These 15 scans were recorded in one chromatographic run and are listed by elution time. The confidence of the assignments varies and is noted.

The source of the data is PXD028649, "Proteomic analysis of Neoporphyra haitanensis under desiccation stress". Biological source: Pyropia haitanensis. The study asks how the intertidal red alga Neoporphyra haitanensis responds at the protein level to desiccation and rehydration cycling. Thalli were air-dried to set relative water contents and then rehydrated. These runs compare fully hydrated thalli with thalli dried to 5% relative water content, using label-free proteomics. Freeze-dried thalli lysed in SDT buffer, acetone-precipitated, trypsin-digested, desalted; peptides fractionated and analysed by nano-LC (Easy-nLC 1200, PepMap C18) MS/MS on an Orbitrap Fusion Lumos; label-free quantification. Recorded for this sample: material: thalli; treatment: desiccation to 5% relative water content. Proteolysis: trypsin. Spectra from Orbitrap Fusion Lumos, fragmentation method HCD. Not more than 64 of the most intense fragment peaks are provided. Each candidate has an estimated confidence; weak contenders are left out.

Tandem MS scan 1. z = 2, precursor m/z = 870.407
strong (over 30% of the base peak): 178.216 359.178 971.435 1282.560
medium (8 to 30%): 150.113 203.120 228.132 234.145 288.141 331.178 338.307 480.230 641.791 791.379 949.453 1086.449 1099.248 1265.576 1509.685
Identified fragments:
234.145	y_2
949.453	y_8
1086.449	y_9
1282.560	y_11
641.791	y_11^2+
1509.685	y_14
288.141	b_3
359.178	b_4
791.379	b_8
203.120	a_2
Suggested sequence: MVGAVPVDGYQHTESK, carrying a sodium ion in place of a proton (+21.982 Da) at an undetermined site
Confidence: tentative
Neutral mass: 1738.799 Da

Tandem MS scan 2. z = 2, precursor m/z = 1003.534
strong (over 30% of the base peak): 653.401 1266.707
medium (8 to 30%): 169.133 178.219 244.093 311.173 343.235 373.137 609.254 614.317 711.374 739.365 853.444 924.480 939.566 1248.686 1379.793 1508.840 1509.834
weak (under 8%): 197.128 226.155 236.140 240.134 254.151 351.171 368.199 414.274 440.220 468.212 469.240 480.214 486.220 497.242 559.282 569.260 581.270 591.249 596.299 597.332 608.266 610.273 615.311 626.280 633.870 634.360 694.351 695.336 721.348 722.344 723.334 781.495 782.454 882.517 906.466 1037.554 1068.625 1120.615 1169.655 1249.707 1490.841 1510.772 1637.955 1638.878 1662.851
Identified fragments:
343.235	y_3
414.274	y_4
653.401	y_7
781.495	y_8
1508.840	y_15
254.151	b_3
368.199	b_4
497.242	b_5
1662.851	b_17
1490.841	y_15-H2O
236.140	b_3-H2O
351.171	b_4-NH3
480.214	b_5-NH3
226.155	a_3
469.240	a_5
240.134	internal-PAA
311.173	internal-PVN
1509.834	y_15 13C
Suggested sequence: GPVNEDLPTEATKPAAAPVK as its M+1 isotope
Confidence: speculative
Lower-ranked matches: GPVNDELPTEATKPAAAPVK as its M+1 isotope - speculative
Two adjacent residues could be the other way round.
Neutral mass: 2005.053 Da (M+1 peak)

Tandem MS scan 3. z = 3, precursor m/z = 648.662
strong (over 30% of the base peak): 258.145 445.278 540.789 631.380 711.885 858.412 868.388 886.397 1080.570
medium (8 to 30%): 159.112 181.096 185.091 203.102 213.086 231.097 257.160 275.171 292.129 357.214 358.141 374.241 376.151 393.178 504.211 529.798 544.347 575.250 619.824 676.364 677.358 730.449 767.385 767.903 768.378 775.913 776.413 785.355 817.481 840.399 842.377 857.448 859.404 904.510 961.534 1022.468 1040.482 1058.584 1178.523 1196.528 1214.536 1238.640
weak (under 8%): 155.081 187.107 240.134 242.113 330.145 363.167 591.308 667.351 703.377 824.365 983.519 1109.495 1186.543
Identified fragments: no ion series assigned
Suggested sequence: unidentified
Neutral mass: 1942.964 Da

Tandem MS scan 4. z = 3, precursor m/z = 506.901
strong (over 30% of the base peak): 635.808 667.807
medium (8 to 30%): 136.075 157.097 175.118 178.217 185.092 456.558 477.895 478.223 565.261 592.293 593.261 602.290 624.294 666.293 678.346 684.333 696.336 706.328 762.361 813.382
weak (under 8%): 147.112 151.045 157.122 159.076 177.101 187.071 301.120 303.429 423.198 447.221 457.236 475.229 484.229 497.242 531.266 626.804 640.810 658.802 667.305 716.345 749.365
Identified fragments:
175.118	y_1
423.198	y_3
666.293	y_6
624.294	y_11^2+
667.807	y_12^2+
716.345	y_13^2+
477.895	y_13^3+
185.092	b_2
593.261	b_6
706.328	b_7
602.290	y_6-CH4SO
749.365	y_7-CH4SO
592.293	y_11-CH4SO^2+
635.808	y_12-CH4SO^2+
658.802	y_12-H2O^2+
684.333	y_13-CH4SO^2+
157.097	a_2
565.261	a_6
678.346	a_7
Suggested sequence: SPSGEIIFGGETM(+15.99)R + a sodium ion in place of a proton (+21.982 Da) (site open)
Confidence: good
Neutral mass: 1517.681 Da

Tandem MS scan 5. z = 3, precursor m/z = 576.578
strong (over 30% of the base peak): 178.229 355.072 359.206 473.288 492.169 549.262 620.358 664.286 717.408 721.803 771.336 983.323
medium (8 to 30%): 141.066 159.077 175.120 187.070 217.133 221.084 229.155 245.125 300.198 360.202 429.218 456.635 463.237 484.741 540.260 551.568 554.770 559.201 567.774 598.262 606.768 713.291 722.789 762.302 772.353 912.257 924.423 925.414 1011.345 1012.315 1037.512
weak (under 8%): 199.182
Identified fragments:
175.120	y_1
360.202	y_3
473.288	y_4
620.358	y_5
717.408	y_6
359.206	y_6^2+
549.262	y_10^2+
606.768	y_11^2+
664.286	y_12^2+
721.803	y_13^2+
771.336	y_14^2+
187.070	b_2
912.257	b_9
1011.345	b_10
540.260	y_10-H2O^2+
598.262	y_11-NH3^2+
713.291	y_13-NH3^2+
159.077	a_2
Suggested sequence: GEVDDDEGGVPFLQGR and a calcium ion in place of two protons (+37.947 Da), position not fixed by the fragments
Confidence: good
Neutral mass: 1726.712 Da

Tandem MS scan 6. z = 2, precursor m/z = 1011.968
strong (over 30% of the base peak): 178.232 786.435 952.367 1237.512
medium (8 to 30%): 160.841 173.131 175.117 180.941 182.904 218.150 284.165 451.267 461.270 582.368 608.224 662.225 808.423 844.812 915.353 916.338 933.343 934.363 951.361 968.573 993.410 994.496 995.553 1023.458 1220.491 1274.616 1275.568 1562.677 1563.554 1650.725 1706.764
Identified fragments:
218.150	y_2
461.270	y_5
786.435	y_8
1650.725	y_15
1562.677	b_14
173.131	a_2
Suggested sequence: VTTADNFSYTDPIDGSVAK with a sodium ion in place of a proton (+21.982 Da); the site is not settled
Confidence: tentative
Neutral mass: 2021.921 Da

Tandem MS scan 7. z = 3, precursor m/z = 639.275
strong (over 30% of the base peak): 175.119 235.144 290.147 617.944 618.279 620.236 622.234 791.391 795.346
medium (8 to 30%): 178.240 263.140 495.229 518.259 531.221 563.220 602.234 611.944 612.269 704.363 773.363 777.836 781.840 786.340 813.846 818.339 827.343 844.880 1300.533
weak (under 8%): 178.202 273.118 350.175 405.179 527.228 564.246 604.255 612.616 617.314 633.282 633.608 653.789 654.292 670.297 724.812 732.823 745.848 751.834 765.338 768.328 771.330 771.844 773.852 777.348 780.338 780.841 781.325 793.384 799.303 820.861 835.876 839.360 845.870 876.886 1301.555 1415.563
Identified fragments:
175.119	y_1
290.147	y_2
405.179	y_3
518.259	y_4
617.314	y_5
704.363	y_6
791.391	y_7
827.343	y_15^2+
876.886	y_16^2+
263.140	b_2
350.175	b_3
273.118	y_2-NH3
795.346	y_15-CH4SO^2+
818.339	y_15-H2O^2+
844.880	y_16-CH4SO^2+
495.229	b_4-H2O
235.144	a_2
617.944	prec-CH4SO^3+
633.282	prec-H2O^3+
633.608	prec-NH3^3+
618.279	prec-CH4SO^3+ 13C
Suggested sequence: YVSYAM(+15.99)IAGDSSVLDDR with a calcium ion in place of two protons (+37.947 Da) (unlocalised)
Confidence: good
Neutral mass: 1914.803 Da

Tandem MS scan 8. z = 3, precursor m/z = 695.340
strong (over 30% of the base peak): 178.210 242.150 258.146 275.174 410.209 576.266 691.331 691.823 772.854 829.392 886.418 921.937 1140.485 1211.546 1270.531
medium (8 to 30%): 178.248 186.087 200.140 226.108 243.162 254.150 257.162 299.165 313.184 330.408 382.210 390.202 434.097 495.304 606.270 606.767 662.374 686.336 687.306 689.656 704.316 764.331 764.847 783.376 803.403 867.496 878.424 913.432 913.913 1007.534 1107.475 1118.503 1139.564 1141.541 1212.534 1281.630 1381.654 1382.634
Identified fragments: no ion series assigned
Suggested sequence: unidentified
Neutral mass: 2082.998 Da

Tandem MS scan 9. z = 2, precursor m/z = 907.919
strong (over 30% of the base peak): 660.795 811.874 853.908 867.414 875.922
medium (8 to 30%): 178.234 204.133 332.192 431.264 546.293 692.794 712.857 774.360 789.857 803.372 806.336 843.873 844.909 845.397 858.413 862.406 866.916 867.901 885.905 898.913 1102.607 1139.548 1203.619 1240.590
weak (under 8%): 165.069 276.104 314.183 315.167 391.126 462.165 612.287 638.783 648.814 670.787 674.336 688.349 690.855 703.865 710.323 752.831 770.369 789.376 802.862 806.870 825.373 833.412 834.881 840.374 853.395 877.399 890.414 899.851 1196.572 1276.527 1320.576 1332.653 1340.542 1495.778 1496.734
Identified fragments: no ion series assigned
Suggested sequence: none found
Neutral mass: 1813.823 Da

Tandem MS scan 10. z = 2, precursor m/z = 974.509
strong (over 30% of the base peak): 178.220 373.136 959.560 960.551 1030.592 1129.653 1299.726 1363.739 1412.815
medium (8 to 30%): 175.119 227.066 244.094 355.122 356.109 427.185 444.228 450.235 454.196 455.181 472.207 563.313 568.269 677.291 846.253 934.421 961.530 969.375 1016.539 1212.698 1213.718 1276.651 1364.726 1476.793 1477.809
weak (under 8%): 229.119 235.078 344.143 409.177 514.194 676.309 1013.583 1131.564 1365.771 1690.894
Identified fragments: no ion series assigned
Suggested sequence: not identified
Neutral mass: 1947.003 Da

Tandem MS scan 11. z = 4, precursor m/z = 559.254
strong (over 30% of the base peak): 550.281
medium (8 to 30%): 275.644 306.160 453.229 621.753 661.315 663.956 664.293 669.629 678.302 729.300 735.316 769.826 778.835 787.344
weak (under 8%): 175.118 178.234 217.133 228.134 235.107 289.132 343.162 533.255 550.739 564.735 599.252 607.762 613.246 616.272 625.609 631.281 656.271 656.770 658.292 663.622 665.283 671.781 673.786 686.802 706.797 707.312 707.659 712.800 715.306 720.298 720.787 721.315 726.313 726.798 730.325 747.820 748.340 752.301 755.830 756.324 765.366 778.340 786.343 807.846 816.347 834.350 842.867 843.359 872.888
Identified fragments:
175.118	y_1
306.160	y_2
453.229	y_3
550.281	y_4
275.644	y_4^2+
765.366	y_6
752.301	y_12^2+
816.347	y_13^2+
872.888	y_14^2+
631.281	y_15^3+
669.629	y_16^3+
707.312	y_17^3+
228.134	b_3
343.162	b_4
564.735	b_10^2+
621.753	b_11^2+
678.302	b_12^2+
735.316	b_13^2+
778.835	b_14^2+
842.867	b_15^2+
289.132	y_2-NH3
533.255	y_4-NH3
661.315	y_5-NH3
748.340	y_6-NH3
807.846	y_13-NH3^2+
613.246	b_11-NH3^2+
726.798	b_13-NH3^2+
769.826	b_14-H2O^2+
834.350	b_15-NH3^2+
Suggested sequence: GGLDFLKDDENINSQPFMR, carrying a calcium ion in place of two protons (+37.947 Da) at an undetermined site
Confidence: good
Neutral mass: 2232.987 Da

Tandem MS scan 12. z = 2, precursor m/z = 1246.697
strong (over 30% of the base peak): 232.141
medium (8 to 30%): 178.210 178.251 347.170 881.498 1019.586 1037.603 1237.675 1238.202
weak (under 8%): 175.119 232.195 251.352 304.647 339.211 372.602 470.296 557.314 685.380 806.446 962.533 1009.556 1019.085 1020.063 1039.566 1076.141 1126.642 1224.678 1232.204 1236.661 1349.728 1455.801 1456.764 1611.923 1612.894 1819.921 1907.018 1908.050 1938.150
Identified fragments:
175.119	y_1
232.141	y_2
347.170	y_3
557.314	y_5
685.380	y_6
881.498	y_8
1037.603	y_9
962.533	y_19^2+
1019.085	y_20^2+
1126.642	b_13
1455.801	b_16
1611.923	b_17
806.446	b_17^2+
1236.661	y_11-NH3
1349.728	y_12-NH3
1907.018	y_19-NH3
1009.556	b_12-H2O
1237.675	prec-H2O^2+
1238.202	prec-NH3^2+
Suggested sequence: VGVSLLSAGGSVVLTDRPVQPLN(+0.98)GR
Confidence: good
Formula: C108H186N32O35; Neutral mass: 2491.379 Da; Order not fixed by the main ion series: V1-L5, S7-V13, L14-D16, P18-V19, P21-L22

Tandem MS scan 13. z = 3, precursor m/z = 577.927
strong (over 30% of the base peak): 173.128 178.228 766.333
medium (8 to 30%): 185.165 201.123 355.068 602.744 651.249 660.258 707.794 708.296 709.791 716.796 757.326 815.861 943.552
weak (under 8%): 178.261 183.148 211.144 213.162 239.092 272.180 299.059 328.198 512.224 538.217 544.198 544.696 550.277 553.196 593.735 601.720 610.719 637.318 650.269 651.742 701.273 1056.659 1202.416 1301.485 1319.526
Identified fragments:
637.318	y_5
538.217	y_9^2+
602.744	y_10^2+
660.258	y_11^2+
709.791	y_12^2+
766.333	y_13^2+
815.861	y_14^2+
201.123	b_2
593.735	y_10-H2O^2+
1301.485	y_11-H2O
651.249	y_11-H2O^2+
651.742	y_11-NH3^2+
701.273	y_12-NH3^2+
757.326	y_13-H2O^2+
173.128	a_2
185.165	internal-VL-CO
213.162	internal-VL
Suggested sequence: TVLVDEGDLDKEFDV and a calcium ion in place of two protons (+37.947 Da), position not fixed by the fragments
Confidence: good
Neutral mass: 1730.759 Da

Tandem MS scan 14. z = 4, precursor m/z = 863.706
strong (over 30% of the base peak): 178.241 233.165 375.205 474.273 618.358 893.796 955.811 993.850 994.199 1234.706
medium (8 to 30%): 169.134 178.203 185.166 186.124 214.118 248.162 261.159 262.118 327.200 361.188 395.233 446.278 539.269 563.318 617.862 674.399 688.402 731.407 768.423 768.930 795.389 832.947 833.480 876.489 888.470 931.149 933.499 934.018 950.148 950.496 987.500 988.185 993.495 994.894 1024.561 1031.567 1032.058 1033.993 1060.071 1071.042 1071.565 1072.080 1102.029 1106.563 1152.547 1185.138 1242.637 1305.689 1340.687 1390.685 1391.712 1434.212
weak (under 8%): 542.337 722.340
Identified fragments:
248.162	y_2
395.233	y_3
563.318	y_5
731.407	y_7
1024.561	y_9
1234.706	y_11
617.862	y_11^2+
674.399	y_12^2+
768.423	y_14^2+
832.947	y_15^2+
876.489	y_16^2+
933.499	y_17^2+
1031.567	y_19^2+
1060.071	y_20^2+
955.811	y_27^3+
261.159	b_2
375.205	b_3
474.273	b_4
795.389	b_7
1106.563	b_10
1390.685	b_13
233.165	a_2
446.278	a_4
186.124	internal-NV-CO
214.118	internal-NV
262.118	internal-FN
361.188	internal-FNV
618.358	y_11^2+ 13C
768.930	y_14^2+ 13C
Suggested sequence: IFNVLGEPVDNLGPVNSESTLPIHRPAPAFTK and a sodium ion in place of a proton (+21.982 Da), position not fixed by the fragments
Confidence: good
Neutral mass: 3450.795 Da

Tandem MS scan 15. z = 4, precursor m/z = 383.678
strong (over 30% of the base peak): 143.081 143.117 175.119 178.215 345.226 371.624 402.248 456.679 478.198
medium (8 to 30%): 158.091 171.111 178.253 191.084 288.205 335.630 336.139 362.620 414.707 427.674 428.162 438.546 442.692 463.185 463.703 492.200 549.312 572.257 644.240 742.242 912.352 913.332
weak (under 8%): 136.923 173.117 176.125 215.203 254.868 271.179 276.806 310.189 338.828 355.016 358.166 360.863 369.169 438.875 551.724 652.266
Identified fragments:
175.119	y_1
288.205	y_2
345.226	y_3
173.117	y_3^2+
402.248	y_4
549.312	y_5
572.257	y_11^2+
742.242	b_7
912.352	b_9
158.091	y_1-NH3
271.179	y_2-NH3
191.084	a_2
Suggested sequence: SMGLEADLGAFGGIR plus a calcium ion in place of two protons (+37.947 Da), site not determined
Confidence: good
Neutral mass: 1530.683 Da